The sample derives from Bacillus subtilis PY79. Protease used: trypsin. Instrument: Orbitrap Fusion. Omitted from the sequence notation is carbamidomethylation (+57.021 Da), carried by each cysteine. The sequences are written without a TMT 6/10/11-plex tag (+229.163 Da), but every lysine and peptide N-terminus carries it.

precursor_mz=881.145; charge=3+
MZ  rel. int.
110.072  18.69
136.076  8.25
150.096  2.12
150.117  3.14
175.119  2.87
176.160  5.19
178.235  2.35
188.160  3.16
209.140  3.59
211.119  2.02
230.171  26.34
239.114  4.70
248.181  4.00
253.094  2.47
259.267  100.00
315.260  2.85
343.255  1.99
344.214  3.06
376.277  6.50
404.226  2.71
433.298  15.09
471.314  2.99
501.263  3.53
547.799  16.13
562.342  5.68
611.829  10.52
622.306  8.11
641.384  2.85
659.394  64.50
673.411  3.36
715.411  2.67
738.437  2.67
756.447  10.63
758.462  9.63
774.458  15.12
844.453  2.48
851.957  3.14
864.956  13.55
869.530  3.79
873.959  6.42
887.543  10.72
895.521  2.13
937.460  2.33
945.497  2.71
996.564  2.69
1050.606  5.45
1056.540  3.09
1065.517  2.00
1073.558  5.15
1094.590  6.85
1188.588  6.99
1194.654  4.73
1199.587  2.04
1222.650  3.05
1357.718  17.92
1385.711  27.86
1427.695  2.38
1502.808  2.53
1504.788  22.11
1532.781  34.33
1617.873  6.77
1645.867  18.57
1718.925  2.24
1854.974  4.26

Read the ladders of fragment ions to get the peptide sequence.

The precursor's neutral mass is 2640.413 Da, given m/z 881.145 and charge 3+.

Reading the y ions from the C-terminus, with water plus a proton (19.018) as the start:
y1 376.277: +357.259 = K(+229.16)
y2 433.298: +57.021 = G
y3 562.342: +129.044 = E
y4 659.394: +97.052 = P
y5 758.462: +99.068 = V
y6 895.521: +137.059 = H
y7 996.564: +101.043 = T
The gap from the last y ion to the whole peptide (MH+) is 1644.86, which corresponds to residues left unassigned

b ions, from the N-terminus, starting at a proton (1.007):
b1 344.214: +343.207 = N with the terminal +229.16
b3 622.306: +278.092 = perhaps D + Y, or F + M, or M + M(+15.99) (order unknown)
b5 1094.590: +472.284 = perhaps D + K(+229.16) (order unknown)
b6 1222.650: +128.060 = Q
b7 1385.711: +163.061 = Y
b8 1532.781: +147.070 = F
b9 1645.867: +113.086 = L/I

The steps fix N[278.092][472.284]QYFLTHVPEGK, where a mass stands for residues that they leave open. Each L may be isoleucine.

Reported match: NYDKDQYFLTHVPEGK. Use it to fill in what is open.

278.092 = YD (calculated 278.090)
472.284 = K[+229.1629]D (calculated 472.285)
Peptide mass: 2640.416 Da (calculated).

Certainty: 99%
Marked peaks: imm. H 110.07, imm. Y 136.08, int(TH-CO) 211.12, cleaved tag 230.17, int(TH) 239.11, b1 344.21, y1 376.28, y2 433.30, b5^2 547.80, y3 562.34, b6^2 611.83, b3 622.31, y4-H2O 641.38, y4 659.39, y5 758.46, b10-H2O^2 864.96, b10^2 873.96, y6 895.52, y7 996.56, b5 1094.59, a6 1194.65, b6 1222.65, a7 1357.72, b7 1385.71, a8 1504.79, b8 1532.78, a9 1617.87, b9 1645.87